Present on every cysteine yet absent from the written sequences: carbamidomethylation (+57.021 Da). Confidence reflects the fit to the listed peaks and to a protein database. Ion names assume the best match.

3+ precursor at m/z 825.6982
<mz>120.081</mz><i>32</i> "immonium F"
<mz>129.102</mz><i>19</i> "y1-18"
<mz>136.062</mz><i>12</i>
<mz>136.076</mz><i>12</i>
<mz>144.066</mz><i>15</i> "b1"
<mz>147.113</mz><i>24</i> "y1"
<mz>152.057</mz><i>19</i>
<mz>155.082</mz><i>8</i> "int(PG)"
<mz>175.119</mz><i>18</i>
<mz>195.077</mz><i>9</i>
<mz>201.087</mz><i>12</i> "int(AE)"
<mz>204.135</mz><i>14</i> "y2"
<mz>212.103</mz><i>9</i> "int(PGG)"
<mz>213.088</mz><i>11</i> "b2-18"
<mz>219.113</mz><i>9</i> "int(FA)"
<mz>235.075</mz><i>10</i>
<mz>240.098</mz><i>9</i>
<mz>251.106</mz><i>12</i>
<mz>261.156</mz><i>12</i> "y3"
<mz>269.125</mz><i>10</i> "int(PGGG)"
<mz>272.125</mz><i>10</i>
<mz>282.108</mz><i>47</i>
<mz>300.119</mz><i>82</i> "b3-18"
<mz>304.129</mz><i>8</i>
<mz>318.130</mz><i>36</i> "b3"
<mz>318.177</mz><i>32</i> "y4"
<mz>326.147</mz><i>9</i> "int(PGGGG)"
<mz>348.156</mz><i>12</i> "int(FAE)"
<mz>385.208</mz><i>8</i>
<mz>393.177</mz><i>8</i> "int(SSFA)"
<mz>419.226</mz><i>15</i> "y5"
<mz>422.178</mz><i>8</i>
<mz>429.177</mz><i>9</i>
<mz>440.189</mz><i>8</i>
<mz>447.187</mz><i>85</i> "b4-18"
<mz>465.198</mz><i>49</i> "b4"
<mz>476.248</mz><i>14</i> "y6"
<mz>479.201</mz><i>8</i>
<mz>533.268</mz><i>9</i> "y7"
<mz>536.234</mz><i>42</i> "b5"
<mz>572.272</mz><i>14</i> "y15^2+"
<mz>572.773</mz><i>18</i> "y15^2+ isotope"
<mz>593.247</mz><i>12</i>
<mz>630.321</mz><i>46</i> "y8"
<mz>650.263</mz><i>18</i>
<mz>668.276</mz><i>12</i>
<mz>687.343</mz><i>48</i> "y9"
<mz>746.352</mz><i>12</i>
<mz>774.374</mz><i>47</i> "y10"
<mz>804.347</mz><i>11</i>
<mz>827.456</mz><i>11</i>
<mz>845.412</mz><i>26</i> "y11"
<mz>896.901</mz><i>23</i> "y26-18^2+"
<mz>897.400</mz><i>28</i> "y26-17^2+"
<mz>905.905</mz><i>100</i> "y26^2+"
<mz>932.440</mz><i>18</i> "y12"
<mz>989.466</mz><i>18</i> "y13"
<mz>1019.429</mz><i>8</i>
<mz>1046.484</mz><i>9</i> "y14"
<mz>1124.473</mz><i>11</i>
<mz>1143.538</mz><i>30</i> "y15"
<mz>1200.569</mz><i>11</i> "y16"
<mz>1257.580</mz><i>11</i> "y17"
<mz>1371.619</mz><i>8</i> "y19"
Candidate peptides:
#1 [Acetyl]-TSSFAEPGGGGGGGGGGPGGSASGPGGTGGGK [0.90]
Modifications: acetylation on the N-terminus | Elemental formula: C99H151N33O42 | Theoretical neutral mass: 2474.0694 Da | Error: +1.3 ppm | Matched intensity: 77% | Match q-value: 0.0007 | Protein: Glycogen synthase kinase-3 alpha (GSK3A, P49840) | Protein positions: 19-50 | Species: Homo sapiens | Residues whose order the peaks leave open: P7-G13

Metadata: Species sampled: Homo sapiens. The digestion used trypsin. Setup: Q Exactive HF, HCD.